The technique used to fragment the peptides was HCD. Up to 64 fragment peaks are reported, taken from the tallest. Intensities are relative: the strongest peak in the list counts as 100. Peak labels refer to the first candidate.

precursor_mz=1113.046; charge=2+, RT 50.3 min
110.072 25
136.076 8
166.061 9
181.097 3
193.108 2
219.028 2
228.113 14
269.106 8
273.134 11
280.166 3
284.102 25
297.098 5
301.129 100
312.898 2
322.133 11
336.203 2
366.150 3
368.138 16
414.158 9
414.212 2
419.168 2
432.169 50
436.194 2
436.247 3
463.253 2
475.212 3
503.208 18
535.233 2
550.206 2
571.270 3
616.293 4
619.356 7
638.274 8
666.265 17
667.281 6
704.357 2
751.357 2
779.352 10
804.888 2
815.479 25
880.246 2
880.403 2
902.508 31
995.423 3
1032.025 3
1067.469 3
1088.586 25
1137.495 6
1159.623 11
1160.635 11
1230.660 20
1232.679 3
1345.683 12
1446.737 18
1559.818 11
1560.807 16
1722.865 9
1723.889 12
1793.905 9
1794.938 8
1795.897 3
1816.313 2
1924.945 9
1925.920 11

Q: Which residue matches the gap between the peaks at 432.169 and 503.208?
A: The gap equals 71.039 and corresponds to alanine (A), which has a residue mass of 71.037.

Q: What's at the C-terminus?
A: Residue: phenylalanine (F).

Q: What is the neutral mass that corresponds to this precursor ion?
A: 2224.077 Da [(m/z − 1.00728) × 2].

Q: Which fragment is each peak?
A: 110.072 imm(H) | 136.076 imm(Y) | 269.106 internal HM | 273.134 a_2 | 301.129 b_2 | 366.150 internal MAY | 414.158 b_3-18 | 432.169 b_3 | 463.253 y_4 | 475.212 a_4 | 503.208 b_4 | 619.356 y_5 | 638.274 a_5 | 666.265 b_5 | 751.357 a_6 | 779.352 b_6 | 815.479 y_7 | 880.403 b_7 | 902.508 y_8 | 995.423 b_8 | 1088.586 y_9 | 1137.495 b_10 | 1159.623 y_10 | 1160.635 y_10 isotope | 1230.660 y_11 | 1345.683 y_12 | 1446.737 y_13 | 1559.818 y_14 | 1722.865 y_15 | 1793.905 y_16 | 1924.945 y_17

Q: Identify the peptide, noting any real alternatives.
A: YHMAYLTDAAWSPVRPTVF
Match confidence: 99%

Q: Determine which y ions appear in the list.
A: y4, y5, y7, y8, y9, y10, y11, y12, y13, y14, y15, y16 and y17.

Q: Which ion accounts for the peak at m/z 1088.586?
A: The peak at m/z 1088.586 is the ion y_9, which here means the last 9 residues (WSPVRPTVF), charge 1+.